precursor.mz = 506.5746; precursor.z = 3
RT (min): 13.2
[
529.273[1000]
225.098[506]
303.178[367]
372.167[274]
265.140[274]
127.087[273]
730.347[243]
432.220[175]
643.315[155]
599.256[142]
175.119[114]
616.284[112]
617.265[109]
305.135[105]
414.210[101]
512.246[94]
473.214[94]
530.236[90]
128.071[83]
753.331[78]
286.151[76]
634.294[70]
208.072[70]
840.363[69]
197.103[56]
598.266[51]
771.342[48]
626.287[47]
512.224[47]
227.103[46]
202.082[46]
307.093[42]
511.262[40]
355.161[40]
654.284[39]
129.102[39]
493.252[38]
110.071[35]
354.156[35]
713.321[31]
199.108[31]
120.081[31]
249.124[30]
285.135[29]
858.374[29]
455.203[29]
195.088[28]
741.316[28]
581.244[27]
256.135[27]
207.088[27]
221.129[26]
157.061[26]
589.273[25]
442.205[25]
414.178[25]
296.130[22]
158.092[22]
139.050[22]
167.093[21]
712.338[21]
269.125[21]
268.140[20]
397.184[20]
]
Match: SHFTGSK(carb)SNPEQR
Probability correct: 90%
Theoretical neutral mass: 1516.7019 Da; Intensity explained: 77%; Bond coverage: 11 of 12; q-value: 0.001
Peak assignments: 175.119: y1 | 303.178: y2 | 432.220: y3 | 529.273: y4 | 265.140: y4++ | 643.315: y5 | 730.347: y6 | 225.098: b2 | 372.167: b3 | 473.214: b4 | 530.236: b5 | 617.265: b6 | 158.092: y1-NH3 | 286.151: y2-NH3 | 414.210: y3-H2O | 511.262: y4-H2O | 512.246: y4-NH3 | 256.135: y4-H2O++ | 626.287: y5-NH3 | 712.338: y6-H2O | 713.321: y6-NH3 | 207.088: b2-H2O | 354.156: b3-H2O | 455.203: b4-H2O | 512.224: b5-H2O | 599.256: b6-H2O | 771.342: b7-NH3 | 858.374: b8-NH3 | 197.103: a2 | 589.273: a6 | 199.108: int(PE-CO) | 202.082: int(SN) | 221.129: int(FT-CO) | 227.103: int(PE) | 249.124: int(FT) | 285.135: int(HF) | 355.161: int(PEQ) | 110.071: imm H | 120.081: imm F

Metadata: This sample is of Scylla paramamosain origin. The protease here was trypsin. Run on Orbitrap Fusion Lumos, fragmented with HCD.